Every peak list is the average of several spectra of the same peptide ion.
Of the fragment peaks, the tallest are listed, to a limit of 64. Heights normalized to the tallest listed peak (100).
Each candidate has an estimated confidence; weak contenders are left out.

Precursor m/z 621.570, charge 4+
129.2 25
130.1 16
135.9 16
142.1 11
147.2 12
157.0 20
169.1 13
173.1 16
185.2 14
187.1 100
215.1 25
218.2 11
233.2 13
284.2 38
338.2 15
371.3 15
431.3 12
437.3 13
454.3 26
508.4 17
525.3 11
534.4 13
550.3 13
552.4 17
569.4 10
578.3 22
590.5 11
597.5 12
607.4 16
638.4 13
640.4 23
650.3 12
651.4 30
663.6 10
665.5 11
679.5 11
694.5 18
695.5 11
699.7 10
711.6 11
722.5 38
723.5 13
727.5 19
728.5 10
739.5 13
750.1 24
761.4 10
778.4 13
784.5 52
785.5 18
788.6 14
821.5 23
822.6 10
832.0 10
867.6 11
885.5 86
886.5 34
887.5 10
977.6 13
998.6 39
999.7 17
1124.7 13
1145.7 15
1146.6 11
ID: DVVTHVAVSPADFFITGSADGHLK
Conf.: firm, 99%
Alternatives: none close
Modifications: none
Formula: C112H171N29O35
Share of listed intensity explained: 60%
Cleavages seen: 15 of 23
Explained peaks:
y1-H2O: 129.2
y1: 147.2
a2: 187.1
b2: 215.1
y4-NH3: 437.3
y4: 454.3
b5-H2O: 534.4
b5: 552.4
y5: 569.4
y6: 640.4
b6: 651.4
a7: 694.5
b7: 722.5
b7 iso1: 723.5
y7: 727.5
y7 iso1: 728.5
y8: 784.5
y8 iso1: 785.5
y15²⁺: 788.6
b8: 821.5
b8 iso1: 822.6
y16²⁺: 832.0
y9-H2O: 867.6
y9: 885.5
y9 iso1: 886.5
y10: 998.6
y10 iso1: 999.7
y11: 1145.7
y11 iso1: 1146.6

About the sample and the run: Sample source (organism): Zea mays. Dissociation method: HCD. MS2 resolution: low (0.5 m/z tolerance).